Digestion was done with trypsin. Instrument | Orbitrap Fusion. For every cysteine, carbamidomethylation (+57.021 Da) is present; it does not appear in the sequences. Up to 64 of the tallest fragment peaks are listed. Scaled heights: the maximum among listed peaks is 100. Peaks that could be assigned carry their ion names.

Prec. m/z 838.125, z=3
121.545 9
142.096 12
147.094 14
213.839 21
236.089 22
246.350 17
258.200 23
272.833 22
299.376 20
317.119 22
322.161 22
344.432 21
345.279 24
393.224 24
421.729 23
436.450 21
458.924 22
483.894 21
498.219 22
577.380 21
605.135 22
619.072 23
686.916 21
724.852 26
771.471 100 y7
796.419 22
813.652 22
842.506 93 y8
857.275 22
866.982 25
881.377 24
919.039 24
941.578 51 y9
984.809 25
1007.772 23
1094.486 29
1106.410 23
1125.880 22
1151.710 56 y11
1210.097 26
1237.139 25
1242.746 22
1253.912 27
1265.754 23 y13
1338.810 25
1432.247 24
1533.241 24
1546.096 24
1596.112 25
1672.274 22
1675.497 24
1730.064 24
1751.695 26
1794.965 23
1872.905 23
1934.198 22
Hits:
1. QM[+15.9949]VGIFPLPTM[+15.9949]GGPLVAPVSSLLR [60%]
2. anything else [40%]